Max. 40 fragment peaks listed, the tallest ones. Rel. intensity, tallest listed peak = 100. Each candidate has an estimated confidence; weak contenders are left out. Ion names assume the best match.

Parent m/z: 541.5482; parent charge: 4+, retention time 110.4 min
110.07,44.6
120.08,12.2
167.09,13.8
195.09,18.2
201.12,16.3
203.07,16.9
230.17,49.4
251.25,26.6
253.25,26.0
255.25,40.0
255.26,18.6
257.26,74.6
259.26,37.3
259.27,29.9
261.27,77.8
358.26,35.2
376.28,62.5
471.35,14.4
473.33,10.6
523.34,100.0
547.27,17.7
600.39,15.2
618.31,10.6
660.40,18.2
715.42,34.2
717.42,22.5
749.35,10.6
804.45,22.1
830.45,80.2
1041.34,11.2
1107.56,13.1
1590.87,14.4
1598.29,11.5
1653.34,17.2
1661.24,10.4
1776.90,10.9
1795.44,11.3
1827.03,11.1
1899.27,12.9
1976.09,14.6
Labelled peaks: 110.07 is imm(H), 120.08 is imm(F), 167.09 is internal GH-CO, 195.09 is internal GH, 201.12 is internal IS, 203.07 is internal SD, 230.17 is tag ion, 358.26 is y1-H2O, 376.28 is y1, 471.35 is b2, 523.34 is y2, 600.39 is b3, 660.40 is y3, 715.42 is b4, 717.42 is y4, 804.45 is y5, 830.45 is b5, 1107.56 is y8
Possible peptides:
1. K(tmt)LEDDIISDTSGHFK(tmt): 65%
2. (tmt)-KLEDDIISDTSGHFK(tmt): 35%
Localization is not certain.

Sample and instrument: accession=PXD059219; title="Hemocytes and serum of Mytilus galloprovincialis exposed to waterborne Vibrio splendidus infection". Organism(s): Mytilus galloprovincialis. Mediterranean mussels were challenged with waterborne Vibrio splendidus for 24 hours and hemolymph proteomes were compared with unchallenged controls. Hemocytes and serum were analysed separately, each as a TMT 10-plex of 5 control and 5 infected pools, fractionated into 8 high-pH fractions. Sample conditions: run type: fraction series; material: hemocytes; tmt mix: 5 control and 5 Vibrio splendidus infected pools; fraction: high pH fraction 4. Proteins were proteolysed with trypsin. Run on LTQ Orbitrap Elite.